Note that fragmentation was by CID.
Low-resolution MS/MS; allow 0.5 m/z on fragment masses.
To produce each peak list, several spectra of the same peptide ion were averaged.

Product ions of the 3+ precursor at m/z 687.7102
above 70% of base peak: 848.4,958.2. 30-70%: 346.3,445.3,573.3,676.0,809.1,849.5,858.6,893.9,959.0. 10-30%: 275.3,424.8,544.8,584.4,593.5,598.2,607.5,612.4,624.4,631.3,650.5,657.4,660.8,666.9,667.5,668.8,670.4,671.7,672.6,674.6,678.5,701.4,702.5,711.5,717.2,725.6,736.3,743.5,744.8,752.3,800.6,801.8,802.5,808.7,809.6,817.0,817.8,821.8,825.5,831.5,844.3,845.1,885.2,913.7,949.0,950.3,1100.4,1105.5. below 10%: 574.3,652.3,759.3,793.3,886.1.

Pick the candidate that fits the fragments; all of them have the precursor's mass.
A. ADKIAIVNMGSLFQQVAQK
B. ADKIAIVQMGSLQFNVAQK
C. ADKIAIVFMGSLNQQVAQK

Candidate A: ADKIAIVNMGSLFQQVAQK.

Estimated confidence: very strong
Labelled peaks:
| m/z | ion |
|---|---|
| 275.3 | y2 |
| 346.3 | y3 |
| 424.8 | y7++ |
| 445.3 | y4 |
| 573.3 | y5 |
| 574.3 | y5 isotope |
| 584.4 | a6 |
| 607.5 | b12++ |
| 612.4 | b6 |
| 676.0 | y12++ |
| 701.4 | y6 |
| 702.5 | y6 isotope |
| 711.5 | b7 |
| 725.6 | y13++ |
| 809.1 | b15++ |
| 825.5 | b8 |
| 831.5 | y7-NH3 |
| 848.4 | y7 |
| 849.5 | y7 isotope |
| 858.6 | b16++ |
| 893.9 | b17++ |
| 958.2 | b18++ |